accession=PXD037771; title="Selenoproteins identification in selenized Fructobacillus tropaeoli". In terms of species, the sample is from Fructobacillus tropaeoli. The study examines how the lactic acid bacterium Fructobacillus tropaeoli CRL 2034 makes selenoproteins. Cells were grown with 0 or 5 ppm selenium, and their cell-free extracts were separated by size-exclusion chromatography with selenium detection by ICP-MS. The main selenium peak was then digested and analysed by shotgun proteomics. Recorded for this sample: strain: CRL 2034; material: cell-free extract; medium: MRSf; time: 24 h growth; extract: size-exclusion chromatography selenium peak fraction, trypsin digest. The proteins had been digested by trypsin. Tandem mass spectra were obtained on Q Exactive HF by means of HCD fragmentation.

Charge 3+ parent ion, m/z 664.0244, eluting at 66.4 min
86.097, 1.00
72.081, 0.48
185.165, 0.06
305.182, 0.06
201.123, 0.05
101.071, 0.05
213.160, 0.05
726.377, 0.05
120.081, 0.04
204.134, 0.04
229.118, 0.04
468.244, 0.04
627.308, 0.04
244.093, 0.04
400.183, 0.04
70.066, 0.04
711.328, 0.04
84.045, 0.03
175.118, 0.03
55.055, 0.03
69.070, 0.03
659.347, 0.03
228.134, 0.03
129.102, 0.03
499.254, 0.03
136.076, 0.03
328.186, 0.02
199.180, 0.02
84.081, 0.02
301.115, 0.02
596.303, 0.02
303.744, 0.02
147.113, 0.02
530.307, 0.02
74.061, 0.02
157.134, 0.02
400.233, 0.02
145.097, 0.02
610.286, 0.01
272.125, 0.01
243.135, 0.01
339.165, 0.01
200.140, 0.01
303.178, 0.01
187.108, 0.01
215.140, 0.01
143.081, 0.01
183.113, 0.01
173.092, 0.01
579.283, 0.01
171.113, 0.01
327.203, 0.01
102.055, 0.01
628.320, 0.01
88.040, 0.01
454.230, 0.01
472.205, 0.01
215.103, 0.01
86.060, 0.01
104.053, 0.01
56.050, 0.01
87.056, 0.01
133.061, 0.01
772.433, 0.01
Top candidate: VGDQVQVIVLDIDQYTGK
Confidence in the match: confident
Not ruled out: none close
Residues whose order the peaks leave open: V1-D3, I8-I12
Annotation: 72.081 = immonium V, 74.061 = y1^2, 84.045 = immonium Q-17, 84.081 = immonium K-17, 86.097 = immonium L/I, 88.040 = immonium D, 101.071 = immonium Q, 129.102 = a2, 136.076 = immonium Y, 147.113 = y1, 185.165 = int VI-28, 187.108 = y2-17, 200.140 = int QV-28, 201.123 = int LD-28, 204.134 = y2, 213.160 = int VI, 228.134 = int QV, 229.118 = int LD, 244.093 = int DQ, 272.125 = b3, 301.115 = int GDQ, 305.182 = y3, 327.203 = int VQV, 328.186 = int VLD, 400.183 = b4, 468.244 = y4, 472.205 = int DIDQ, 499.254 = b5, 579.283 = y5-17, 596.303 = y5, 610.286 = b6-17, 627.308 = b6, 711.328 = y6, 726.377 = b7